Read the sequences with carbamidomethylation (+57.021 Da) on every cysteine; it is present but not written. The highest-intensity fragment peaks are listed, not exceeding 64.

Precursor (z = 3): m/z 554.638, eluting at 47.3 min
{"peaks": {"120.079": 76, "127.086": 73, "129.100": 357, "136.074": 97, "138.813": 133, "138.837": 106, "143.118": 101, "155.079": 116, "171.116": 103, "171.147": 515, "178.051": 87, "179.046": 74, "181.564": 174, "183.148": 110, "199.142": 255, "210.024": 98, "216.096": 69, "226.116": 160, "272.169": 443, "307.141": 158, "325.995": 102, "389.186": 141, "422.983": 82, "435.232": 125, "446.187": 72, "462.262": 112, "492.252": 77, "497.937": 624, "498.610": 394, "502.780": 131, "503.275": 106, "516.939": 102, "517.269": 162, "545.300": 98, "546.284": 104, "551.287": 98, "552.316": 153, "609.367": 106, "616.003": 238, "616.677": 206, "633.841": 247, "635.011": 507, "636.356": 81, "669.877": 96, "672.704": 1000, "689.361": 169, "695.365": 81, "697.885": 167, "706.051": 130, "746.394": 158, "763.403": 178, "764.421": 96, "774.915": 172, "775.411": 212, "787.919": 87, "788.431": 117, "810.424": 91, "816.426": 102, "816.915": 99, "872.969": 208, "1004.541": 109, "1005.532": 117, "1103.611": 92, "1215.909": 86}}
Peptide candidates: {"LGPQYVAGITNLKKC": "high"}
Formula: C74H124N20O21S
Explained intensity: 25%
Cleavages seen: 10 of 14
Source protein: Lactotransferrin (LTF, P02788)
Protein's organism: Homo sapiens
Neutral mass: 1660.892 Da
Assignments: 136.074 = Imm-Y | 143.118 = a2 | 179.046 = y1 | 307.141 = y2 | 435.232 = y3 | 502.780 = y9(2+) | 516.939 = y14(3+) | 517.269 = y14(3+) isotope | 552.316 = y10(2+) | 633.841 = y11(2+) | 669.877 = b13-NH3(2+) | 689.361 = y12-NH3(2+) | 697.885 = y12(2+) | 746.394 = y13(2+) | 763.403 = y6 | 774.915 = y14(2+) | 775.411 = y14(2+) isotope | 1004.541 = y9 | 1103.611 = y10

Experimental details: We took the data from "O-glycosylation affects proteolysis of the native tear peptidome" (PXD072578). The sample was prepared from Homo sapiens. Recorded for this sample: material: tear fluid; extract: endogenous peptides (10 kDa filtrate). Keep in mind that nobody digested this sample with a protease before measuring it. Precursors were fragmented using HCD; instrument: Orbitrap Eclipse.